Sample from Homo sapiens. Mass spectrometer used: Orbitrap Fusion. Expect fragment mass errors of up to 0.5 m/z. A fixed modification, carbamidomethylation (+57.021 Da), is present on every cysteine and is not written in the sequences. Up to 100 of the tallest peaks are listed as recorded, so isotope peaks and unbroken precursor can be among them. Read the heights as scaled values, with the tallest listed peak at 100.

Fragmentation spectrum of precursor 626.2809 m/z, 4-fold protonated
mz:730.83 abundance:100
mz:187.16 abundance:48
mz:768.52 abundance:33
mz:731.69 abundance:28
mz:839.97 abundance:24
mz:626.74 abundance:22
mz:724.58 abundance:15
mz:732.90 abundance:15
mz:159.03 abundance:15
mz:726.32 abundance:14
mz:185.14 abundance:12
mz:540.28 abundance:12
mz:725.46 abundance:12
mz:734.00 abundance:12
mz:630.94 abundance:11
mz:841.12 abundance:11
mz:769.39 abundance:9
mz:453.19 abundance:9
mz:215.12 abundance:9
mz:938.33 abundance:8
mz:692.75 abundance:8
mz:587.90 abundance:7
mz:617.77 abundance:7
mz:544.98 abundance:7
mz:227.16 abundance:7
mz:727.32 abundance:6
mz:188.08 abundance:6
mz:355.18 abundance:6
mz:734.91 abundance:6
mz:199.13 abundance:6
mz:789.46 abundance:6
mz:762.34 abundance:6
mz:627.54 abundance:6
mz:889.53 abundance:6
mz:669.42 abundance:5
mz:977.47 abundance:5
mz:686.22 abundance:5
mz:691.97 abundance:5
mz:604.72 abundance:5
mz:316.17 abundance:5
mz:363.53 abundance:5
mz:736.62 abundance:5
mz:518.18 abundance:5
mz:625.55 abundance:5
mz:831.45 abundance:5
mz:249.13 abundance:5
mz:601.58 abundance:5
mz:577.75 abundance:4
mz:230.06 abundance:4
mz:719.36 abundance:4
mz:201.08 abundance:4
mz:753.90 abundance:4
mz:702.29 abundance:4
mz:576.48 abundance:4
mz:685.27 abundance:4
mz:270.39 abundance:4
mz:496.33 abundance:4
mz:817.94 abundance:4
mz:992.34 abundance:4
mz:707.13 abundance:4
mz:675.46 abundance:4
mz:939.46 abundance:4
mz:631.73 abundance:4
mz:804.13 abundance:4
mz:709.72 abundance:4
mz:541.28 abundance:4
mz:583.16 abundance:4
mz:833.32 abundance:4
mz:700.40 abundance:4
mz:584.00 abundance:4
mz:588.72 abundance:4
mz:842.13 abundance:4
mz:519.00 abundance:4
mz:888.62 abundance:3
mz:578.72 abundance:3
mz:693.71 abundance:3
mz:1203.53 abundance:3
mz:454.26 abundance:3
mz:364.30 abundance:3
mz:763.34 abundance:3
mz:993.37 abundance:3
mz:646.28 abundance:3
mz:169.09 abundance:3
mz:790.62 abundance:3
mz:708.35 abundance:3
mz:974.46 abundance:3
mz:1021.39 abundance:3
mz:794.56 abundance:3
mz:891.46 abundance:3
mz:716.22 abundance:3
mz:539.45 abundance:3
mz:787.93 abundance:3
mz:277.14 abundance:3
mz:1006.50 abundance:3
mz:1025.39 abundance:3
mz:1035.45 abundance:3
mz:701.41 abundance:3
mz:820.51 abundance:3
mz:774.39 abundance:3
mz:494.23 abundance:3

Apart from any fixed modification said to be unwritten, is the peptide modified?
Yes, the peptide has phosphorylation on S4, a heavy SILAC label on R8, a heavy SILAC label on R10 and a heavy SILAC label on R20.

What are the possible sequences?
- TLDS[+79.9663]DEER[+10.0083]PR[+10.0083]PAPPDWSHMR[+10.0083] (95%)

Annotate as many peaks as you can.
- W immonium, 159.03
- y1, 185.14
- a2, 187.16
- b2, 215.12
- y2, 316.17
- y3, 453.19
- y3 M+1, 454.26
- y4, 540.28
- y4 M+1, 541.28
- y15+++, 630.94
- y5, 726.32
- y5 M+1, 727.32
- y18-H3PO4+++, 730.83
- y19-H3PO4+++, 768.52
- b15-H3PO4++, 839.97
- y7, 938.33
- y7 M+1, 939.46
- b17++, 1025.39
- y10, 1203.53